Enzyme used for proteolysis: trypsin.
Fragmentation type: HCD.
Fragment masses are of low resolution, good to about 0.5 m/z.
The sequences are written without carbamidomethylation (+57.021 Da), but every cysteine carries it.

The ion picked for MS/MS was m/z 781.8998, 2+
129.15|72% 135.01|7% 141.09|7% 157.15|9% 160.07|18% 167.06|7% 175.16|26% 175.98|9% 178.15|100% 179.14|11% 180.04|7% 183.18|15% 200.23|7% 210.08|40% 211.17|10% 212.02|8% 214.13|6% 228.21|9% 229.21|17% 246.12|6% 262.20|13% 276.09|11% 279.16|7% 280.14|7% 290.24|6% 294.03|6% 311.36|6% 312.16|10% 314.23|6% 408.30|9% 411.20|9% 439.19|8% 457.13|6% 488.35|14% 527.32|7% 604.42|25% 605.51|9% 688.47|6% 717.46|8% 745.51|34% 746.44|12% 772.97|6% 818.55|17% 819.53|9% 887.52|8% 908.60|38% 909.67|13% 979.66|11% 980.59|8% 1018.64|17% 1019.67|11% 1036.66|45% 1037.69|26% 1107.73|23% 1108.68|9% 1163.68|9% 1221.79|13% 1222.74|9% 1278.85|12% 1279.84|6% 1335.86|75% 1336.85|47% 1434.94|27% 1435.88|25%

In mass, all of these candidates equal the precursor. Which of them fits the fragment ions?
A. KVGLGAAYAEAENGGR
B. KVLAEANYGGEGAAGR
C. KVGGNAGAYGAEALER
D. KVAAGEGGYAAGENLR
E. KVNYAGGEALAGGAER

C
In terms of matched b and y ions, the counts are 8 for A, 6 for B, 16 for C, 6 for D and 7 for E.

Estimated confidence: 99%
Assigned peaks: 157.15 is y1-H2O | 175.16 is y1 | 200.23 is a2 | 228.21 is b2 | 314.23 is a4 | 439.19 is b5-NH3 | 488.35 is y4 | 527.32 is b6 | 688.47 is y6 | 745.51 is y7 | 746.44 is y7 isotope | 772.97 is p-H2O 2+ | 818.55 is b9 | 819.53 is b9 isotope | 908.60 is y8 | 909.67 is y8 isotope | 979.66 is y9 | 980.59 is y9 isotope | 1018.64 is y10-H2O | 1019.67 is y10-H2O isotope | 1036.66 is y10 | 1037.69 is y10 isotope | 1107.73 is y11 | 1108.68 is y11 isotope | 1221.79 is y12 | 1222.74 is y12 isotope | 1278.85 is y13 | 1279.84 is y13 isotope | 1335.86 is y14 | 1336.85 is y14 isotope | 1434.94 is y15 | 1435.88 is y15 isotope